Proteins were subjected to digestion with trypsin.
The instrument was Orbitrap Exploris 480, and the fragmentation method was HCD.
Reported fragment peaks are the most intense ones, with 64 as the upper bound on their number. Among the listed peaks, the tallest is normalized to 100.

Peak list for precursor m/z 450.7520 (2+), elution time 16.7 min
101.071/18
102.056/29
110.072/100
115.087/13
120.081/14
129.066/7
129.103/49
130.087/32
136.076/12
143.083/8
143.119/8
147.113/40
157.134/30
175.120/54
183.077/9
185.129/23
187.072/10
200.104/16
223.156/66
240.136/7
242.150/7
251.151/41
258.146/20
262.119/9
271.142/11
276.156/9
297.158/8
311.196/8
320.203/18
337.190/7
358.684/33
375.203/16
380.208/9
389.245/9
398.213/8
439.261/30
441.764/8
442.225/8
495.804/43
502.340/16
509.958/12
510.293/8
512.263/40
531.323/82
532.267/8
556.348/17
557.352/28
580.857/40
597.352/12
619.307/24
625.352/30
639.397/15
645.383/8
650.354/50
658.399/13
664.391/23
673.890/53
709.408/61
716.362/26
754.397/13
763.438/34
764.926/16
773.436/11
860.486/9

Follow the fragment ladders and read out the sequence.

The neutral mass calculated from the precursor m/z 450.7520 and charge 2+ is 899.489 Da.

Here is the y series, read from the C-terminus and starting from water plus a proton (19.018):
y1 147.113: +128.095 = K
y2 276.156: +129.043 = E
y3 389.245: +113.089 = L/I
y5 650.354: +261.109 = a gap consistent with F + N
y6 763.438: +113.084 = L/I
Intact peptide (MH+) less the final y ion: 137.06 = H

b ions read from the N-terminal end; the starting point is a proton (1.007):
b2 251.151: +250.144 = a gap consistent with H + L/I
b4 512.263: +261.112 = a gap consistent with F + N
b5 625.352: +113.089 = L/I
b6 754.397: +129.045 = E
What is left from the last b ion to MH+ less water: 128.09 = K

From these steps alone: HL<261.112>LEK. Any L could be I.

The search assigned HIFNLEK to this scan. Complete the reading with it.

- FN: calculated 261.111, observed 261.112
The peptide's calculated mass is 899.487 Da.

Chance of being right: 0.99
Assigned peaks: 147.113 is y(1) | 276.156 is y(2) | 389.245 is y(3) | 650.354 is y(5) | 763.438 is y(6) | 251.151 is b(2) | 512.263 is b(4) | 625.352 is b(5) | 754.397 is b(6) | 129.103 is y(1)-H2O | 130.087 is y(1)-NH3 | 258.146 is y(2)-H2O | 380.208 is b(3)-H2O | 223.156 is a(2) | 597.352 is a(5) | 375.203 is internal IFN | 102.056 is imm(E) | 110.072 is imm(H) | 120.081 is imm(F)